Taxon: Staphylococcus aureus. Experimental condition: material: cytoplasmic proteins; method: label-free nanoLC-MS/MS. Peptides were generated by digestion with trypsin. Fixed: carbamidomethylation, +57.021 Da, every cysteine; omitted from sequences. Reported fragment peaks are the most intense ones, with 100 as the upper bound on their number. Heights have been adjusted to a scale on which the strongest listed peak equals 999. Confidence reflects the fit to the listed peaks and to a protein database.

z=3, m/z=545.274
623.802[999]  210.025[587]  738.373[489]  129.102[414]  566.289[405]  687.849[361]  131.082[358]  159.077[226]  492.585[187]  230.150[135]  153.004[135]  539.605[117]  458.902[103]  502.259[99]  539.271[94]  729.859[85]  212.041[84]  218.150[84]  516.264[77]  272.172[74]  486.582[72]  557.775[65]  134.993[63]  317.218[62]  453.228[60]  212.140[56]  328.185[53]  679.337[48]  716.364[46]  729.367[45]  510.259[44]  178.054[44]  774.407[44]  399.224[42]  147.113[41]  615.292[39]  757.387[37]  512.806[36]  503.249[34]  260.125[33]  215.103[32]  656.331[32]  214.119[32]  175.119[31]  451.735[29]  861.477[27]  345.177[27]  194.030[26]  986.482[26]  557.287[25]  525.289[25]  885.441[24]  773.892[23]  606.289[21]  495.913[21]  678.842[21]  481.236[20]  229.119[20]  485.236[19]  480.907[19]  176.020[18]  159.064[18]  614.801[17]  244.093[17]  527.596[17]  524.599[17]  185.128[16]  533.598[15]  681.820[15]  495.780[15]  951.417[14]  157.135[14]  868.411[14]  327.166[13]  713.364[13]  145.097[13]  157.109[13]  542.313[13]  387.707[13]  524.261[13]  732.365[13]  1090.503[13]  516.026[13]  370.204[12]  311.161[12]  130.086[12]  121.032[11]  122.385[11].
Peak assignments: 175.119 (y1), 272.172 (y2), 542.313 (y4), 774.407 (y6), 387.707 (y6 2+), 451.735 (y7 2+), 502.259 (y8 2+), 566.289 (y9 2+), 623.802 (y10 2+), 687.849 (y11 2+), 458.902 (y11 3+), 738.373 (y12 2+), 492.585 (y12 3+), 773.892 (y13 2+), 516.264 (y13 3+), 159.077 (b2), 260.125 (b3), 503.249 (b5), 481.236 (b9 2+), 681.820 (b12 2+), 157.109 (y1-H2O), 525.289 (y4-NH3), 656.331 (y5-NH3), 885.441 (y7-NH3), 986.482 (y8-NH3), 557.287 (y9-H2O 2+), 557.775 (y9-NH3 2+), 614.801 (y10-H2O 2+), 615.292 (y10-NH3 2+), 678.842 (y11-H2O 2+), 679.337 (y11-NH3 2+), 729.367 (y12-H2O 2+), 729.859 (y12-NH3 2+), 485.236 (b5-H2O), 131.082 (a2), 539.271 (precursor-H2O 3+), 212.140 (internal-TK-H2O), 230.150 (internal-TK), 244.093 (internal-DQ), 327.166 (internal-TKD-H2O), 345.177 (internal-TKD), 539.605 (precursor-H2O 3+ M+1)
Suggested sequence: SATKDQTQTMNRPR
Probability: 99%
Other possibilities: n/a
Elemental formula: C64H112N24O24S
Calculated mass: 1632.8002 Da
Matched intensity: 66%
Bond coverage: 12 of 13
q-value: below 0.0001
Residues whose order the peaks leave open: N11-R12